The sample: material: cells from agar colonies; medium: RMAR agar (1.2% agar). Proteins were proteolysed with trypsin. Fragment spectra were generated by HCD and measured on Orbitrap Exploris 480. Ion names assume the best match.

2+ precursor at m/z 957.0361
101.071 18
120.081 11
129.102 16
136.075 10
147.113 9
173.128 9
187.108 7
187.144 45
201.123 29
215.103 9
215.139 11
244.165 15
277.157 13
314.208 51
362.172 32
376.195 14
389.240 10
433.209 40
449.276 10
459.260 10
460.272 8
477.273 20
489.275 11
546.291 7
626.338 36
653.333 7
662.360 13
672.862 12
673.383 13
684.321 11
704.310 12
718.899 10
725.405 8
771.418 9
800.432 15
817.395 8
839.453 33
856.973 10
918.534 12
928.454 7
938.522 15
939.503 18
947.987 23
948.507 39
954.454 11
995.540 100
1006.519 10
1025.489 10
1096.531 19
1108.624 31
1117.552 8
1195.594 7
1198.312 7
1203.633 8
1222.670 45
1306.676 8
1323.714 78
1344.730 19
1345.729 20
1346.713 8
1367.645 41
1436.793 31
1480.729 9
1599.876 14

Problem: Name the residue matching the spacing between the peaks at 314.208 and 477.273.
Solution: Measured gap 163.065 versus residue mass 163.063: a match to tyrosine (Y).

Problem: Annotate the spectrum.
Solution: y9 at 995.540 | y12 at 1323.714 | b3 at 314.208 | int. LT-CO at 187.144 | y11 at 1222.670 | p-NH3++ at 948.507 | y5 at 626.338 | y7 at 839.453 | y13 at 1436.793 | y10 at 1108.624 | b2 at 201.123 | b4 at 477.273 | y8 at 938.522 | y14++ at 800.432 | y14 at 1599.876 | y3 at 376.195 | int. LY at 277.157 | y12++ at 662.360 | b6-H2O at 673.383 | b8 at 918.534 | int. LT at 215.139 | y4 at 489.275 | y15++ at 856.973 | immonium Y at 136.075 | a4 at 449.276 | y13++ at 718.899 | b4-H2O at 459.260 | a2 at 173.128 | y12-NH3 at 1306.676 | y6 at 725.405

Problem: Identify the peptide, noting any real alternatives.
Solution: SLLYLTNLGVNVHLNSR (very strong, 99%)
Another precursor seems to contribute: DVFAIGDVAAHISEEDPK (2+), giving y1 at 147.113 | b2 at 215.103 | y2 at 244.165 | b3 at 362.172 | b4 at 433.209 | b5 at 546.291 | y6 at 704.310 | y7 at 817.395 | y8 at 954.454 | y9 at 1025.489 | y10 at 1096.531 | y11 at 1195.594 | y13 at 1367.645 | y14 at 1480.729